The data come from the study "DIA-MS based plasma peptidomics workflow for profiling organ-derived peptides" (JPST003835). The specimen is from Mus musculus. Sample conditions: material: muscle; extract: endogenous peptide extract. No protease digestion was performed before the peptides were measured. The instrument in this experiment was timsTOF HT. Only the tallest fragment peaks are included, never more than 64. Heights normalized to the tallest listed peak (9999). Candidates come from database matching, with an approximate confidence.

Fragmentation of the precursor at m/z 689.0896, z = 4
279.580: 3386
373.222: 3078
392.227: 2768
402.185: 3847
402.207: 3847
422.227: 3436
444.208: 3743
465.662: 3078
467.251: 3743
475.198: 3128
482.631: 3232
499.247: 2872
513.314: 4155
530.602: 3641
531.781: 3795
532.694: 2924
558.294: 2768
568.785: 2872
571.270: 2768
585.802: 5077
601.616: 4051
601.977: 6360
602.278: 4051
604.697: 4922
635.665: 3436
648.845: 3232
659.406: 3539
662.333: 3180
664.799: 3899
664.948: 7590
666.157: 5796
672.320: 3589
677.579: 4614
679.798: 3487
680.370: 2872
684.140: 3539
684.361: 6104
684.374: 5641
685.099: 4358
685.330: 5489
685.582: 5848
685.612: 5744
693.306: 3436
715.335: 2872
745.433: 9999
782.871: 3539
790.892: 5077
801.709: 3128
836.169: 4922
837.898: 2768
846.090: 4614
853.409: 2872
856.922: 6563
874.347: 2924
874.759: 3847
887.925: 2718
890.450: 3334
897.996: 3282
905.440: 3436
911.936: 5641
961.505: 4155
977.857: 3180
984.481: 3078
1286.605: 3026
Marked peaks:
* 745.433 = y6
* 373.222 = y6(2+)
* 467.251 = y8(2+) +GM
* 531.781 = y9(2+) +E
* 571.270 = y15(3+)
* 905.440 = b8
* 585.802 = b10(2+) +HK
* 513.314 = y4-NH3
* 402.207 = b4-H2O
* 837.898 = b15-NH3(2+)
Candidate: KGFSQQTQHKGFAMDEGMSQVRKQ
ID confidence: 0.90
Competing matches: none
PTMs: none; Monoisotopic mass: 2752.3174 Da; Precursor error: +4.3 ppm; Matched intensity: 17%; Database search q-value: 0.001; Residues whose order the peaks leave open: K1-Q8, G11-D15, G17-M18, S19-Q24